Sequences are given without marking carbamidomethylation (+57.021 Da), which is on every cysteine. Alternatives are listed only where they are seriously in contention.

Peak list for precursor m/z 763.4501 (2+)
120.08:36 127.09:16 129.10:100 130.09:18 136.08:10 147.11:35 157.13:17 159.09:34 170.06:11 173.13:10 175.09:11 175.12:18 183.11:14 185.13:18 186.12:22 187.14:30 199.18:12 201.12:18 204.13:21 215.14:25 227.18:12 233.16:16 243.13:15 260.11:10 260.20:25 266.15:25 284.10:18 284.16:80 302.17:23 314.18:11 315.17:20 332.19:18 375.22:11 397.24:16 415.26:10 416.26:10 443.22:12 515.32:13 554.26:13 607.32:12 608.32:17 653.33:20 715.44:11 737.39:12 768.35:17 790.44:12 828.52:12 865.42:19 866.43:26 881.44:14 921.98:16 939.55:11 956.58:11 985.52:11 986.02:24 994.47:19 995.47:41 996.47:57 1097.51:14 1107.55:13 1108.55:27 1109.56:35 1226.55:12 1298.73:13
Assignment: VKDNIQLLQVDLK 90%
Mods: none; Theoretical neutral mass: 1524.8875 Da; Precursor mass error: -1.2 ppm; Share of listed intensity explained: 19%; Precursor neutral mass: 1524.886 Da; Order not shown by the fragments: V1-K2, D3-I5, L8-V10
Annotated peaks: [(129.10, "y1-H2O"), (130.09, "y1-NH3"), (147.11, "y1"), (260.20, "y2"), (375.22, "y3"), (715.44, "y6"), (828.52, "y7"), (939.55, "y8-NH3"), (956.58, "y8"), (1298.73, "y11")]

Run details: Biological source: Dicentrarchus labrax. Sample conditions: material: liver; time: 85 days of feeding. Digested with trypsin. Instrument for these spectra: Q Exactive.